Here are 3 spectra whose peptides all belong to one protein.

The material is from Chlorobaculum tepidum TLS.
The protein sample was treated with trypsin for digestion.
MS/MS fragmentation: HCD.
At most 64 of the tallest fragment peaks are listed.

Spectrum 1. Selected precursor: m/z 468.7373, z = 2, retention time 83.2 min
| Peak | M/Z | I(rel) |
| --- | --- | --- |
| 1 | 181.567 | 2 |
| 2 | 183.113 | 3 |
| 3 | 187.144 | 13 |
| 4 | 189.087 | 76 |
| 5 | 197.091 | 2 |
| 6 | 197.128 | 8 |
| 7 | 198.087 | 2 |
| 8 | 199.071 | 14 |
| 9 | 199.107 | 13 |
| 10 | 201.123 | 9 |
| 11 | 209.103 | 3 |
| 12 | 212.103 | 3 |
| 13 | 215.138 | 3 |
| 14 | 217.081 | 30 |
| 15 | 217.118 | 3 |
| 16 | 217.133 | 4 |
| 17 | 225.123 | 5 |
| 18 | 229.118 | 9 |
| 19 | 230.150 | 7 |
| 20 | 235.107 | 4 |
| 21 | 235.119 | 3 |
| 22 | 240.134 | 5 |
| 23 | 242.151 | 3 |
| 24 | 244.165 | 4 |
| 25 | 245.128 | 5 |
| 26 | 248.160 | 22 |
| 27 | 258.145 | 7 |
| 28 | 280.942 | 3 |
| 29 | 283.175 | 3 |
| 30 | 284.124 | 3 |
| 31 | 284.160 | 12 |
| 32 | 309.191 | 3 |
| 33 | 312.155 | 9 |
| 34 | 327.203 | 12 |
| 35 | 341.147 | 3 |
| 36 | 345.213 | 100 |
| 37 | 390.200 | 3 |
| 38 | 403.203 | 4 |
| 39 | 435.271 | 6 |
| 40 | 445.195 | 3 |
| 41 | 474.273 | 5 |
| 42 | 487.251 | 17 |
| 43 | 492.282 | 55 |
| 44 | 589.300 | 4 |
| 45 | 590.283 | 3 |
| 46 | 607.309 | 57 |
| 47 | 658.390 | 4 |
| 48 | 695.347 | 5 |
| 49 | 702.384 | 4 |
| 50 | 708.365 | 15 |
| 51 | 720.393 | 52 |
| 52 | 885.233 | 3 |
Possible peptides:
  DTLDFPTK, probability 0.99
What each peak is: y2+ at 248.16; y3+ at 345.21; y4+ at 492.28; y5+ at 607.31; y6+ at 720.39; b2+ at 217.08; b4+ at 445.20; y2-H2O+ at 230.15; y3-H2O+ at 327.20; y4-H2O+ at 474.27; y5-H2O+ at 589.30; y5-NH3+ at 590.28; y6-H2O+ at 702.38; b2-H2O+ at 199.07; b3-H2O+ at 312.16; a2+ at 189.09; int TL-CO at 187.14; int TL-H2O at 197.13; int PT at 199.11; int LD-CO at 201.12; int TL at 215.14; int FP-CO at 217.13; int LD at 229.12; int FP at 245.13

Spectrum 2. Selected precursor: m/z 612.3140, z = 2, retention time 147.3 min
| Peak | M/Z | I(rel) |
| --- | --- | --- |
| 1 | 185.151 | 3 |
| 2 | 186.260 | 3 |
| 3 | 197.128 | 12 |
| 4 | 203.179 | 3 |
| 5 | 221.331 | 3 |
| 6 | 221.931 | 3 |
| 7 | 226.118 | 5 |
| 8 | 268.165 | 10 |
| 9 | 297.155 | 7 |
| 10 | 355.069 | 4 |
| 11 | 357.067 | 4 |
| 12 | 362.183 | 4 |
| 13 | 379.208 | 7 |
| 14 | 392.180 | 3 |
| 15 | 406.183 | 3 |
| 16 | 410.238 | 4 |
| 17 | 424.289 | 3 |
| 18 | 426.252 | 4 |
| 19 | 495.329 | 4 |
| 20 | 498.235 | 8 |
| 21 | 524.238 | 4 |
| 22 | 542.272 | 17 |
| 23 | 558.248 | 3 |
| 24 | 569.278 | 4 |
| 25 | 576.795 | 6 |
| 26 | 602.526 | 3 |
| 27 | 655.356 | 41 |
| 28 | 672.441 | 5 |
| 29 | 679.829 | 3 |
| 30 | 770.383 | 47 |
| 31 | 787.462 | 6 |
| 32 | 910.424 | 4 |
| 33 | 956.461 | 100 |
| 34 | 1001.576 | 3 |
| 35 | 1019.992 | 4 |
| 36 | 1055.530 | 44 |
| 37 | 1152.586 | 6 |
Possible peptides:
  APVWDIYFGR, probability 0.99
What each peak is: y3+ at 379.21; y4+ at 542.27; y5+ at 655.36; y6+ at 770.38; y7+ at 956.46; y8+ at 1055.53; y9+ at 1152.59; y9++ at 576.80; b3+ at 268.17; y3-NH3+ at 362.18; int PV at 197.13; int DIY at 392.18; int PVWD at 498.24

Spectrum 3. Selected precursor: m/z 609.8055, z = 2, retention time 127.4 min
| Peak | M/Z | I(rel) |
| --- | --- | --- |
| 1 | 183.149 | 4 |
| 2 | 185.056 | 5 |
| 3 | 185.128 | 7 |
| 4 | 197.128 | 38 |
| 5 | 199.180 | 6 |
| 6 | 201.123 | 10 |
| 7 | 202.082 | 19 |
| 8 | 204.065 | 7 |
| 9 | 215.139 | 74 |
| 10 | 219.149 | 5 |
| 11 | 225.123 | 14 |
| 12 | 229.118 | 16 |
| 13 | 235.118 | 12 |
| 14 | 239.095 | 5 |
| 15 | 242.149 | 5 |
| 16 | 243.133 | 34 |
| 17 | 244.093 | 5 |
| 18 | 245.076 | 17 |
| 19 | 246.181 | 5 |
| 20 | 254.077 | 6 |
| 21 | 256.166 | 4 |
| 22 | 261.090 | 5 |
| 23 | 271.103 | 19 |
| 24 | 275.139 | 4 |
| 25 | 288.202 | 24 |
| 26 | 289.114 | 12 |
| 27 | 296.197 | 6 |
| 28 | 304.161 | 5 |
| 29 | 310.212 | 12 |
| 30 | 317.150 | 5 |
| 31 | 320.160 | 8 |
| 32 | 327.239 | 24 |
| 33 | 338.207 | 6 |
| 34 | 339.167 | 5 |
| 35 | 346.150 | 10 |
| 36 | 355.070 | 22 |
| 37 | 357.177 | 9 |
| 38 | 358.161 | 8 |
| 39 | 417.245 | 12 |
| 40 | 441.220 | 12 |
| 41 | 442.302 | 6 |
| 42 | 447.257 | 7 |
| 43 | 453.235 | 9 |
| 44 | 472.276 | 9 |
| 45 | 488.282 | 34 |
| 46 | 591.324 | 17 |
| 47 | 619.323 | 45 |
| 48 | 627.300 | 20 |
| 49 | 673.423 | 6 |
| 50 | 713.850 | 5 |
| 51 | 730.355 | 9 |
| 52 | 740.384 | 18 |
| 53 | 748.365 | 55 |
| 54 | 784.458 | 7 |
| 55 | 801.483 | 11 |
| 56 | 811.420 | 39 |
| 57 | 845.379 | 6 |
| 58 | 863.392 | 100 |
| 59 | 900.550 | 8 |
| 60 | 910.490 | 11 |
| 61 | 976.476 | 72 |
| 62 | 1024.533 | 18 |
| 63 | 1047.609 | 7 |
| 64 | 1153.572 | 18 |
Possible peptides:
  ELLDEMAELR, probability 0.99
What each peak is: y2+ at 288.20; y3+ at 417.25; y4+ at 488.28; y5+ at 619.32; y6+ at 748.37; y7+ at 863.39; y8+ at 976.48; b2+ at 243.13; y6-H2O+ at 730.36; y7-H2O+ at 845.38; b2-H2O+ at 225.12; b3-H2O+ at 338.21; b4-H2O+ at 453.24; a2+ at 215.14; int LD-CO at 201.12; int LD at 229.12; int DE at 245.08; int EM at 261.09; int LDE at 358.16
Probably mixed in: SNSIAAMENVALWHER, 3+, precursor 609.97. Ions: b2+ at 202.08; b3+ at 289.11; y2+ at 304.16; y3+ at 441.22; y4+ at 627.30; y5+ at 740.38; y6+ at 811.42; y7+ at 910.49; y8+ at 1024.53; y9+ at 1153.57

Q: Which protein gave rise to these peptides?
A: CRISPR-associated protein, CT1976 family (CT1976, Q8KB22).

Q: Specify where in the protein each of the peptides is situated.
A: DTLDFPTK (27-34), ELLDEMAELR (53-62), APVWDIYFGR (147-156).

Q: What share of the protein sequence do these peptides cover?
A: A total of 28 of 238 residues (12%).